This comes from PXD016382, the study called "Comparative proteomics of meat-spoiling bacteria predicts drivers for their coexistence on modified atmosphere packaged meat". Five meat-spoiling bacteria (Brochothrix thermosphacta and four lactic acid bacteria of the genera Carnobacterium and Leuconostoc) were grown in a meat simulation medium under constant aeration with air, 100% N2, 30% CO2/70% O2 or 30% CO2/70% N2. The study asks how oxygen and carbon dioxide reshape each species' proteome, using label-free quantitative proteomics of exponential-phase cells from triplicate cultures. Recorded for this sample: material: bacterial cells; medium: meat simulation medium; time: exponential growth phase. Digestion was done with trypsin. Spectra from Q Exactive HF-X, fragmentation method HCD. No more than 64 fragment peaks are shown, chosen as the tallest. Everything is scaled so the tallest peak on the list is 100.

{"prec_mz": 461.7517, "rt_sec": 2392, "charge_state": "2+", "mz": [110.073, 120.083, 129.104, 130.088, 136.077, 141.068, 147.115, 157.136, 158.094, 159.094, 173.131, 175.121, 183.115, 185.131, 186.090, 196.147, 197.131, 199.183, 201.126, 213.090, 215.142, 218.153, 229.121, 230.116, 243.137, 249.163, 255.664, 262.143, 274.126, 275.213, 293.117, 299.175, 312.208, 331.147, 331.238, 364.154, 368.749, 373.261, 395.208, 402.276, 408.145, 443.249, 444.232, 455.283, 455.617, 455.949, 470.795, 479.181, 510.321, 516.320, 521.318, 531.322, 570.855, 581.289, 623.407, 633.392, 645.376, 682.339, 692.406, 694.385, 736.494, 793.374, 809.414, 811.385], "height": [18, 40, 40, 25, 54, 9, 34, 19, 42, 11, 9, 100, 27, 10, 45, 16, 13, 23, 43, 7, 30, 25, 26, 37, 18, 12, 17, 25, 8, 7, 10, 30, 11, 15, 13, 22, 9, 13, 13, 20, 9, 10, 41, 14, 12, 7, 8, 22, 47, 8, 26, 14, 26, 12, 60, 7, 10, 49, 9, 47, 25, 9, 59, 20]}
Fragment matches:
y1	147.12
y2	218.15
y3	331.24
y4	402.28
y5	531.32
y6	694.39
y7	809.41
b2	229.12
y1-H2O	129.10
y1-NH3	130.09
a2	201.13
int(YEA)	364.15
int(DYE)	408.15
int(DYEA)	479.18
imm. Y	136.08
Leading candidate: LDYEAIAK
Chance of being right: 99%
Monoisotopic mass: 921.4807 Da; Observed mass: 921.489 Da; Order not shown by the fragments: none
Probably co-isolated: IETWGYR, charge 2, m/z 462.74; its peaks: y1 175.12, b2 243.14, y3 395.21, y4 581.29, y5 682.34, y6 811.39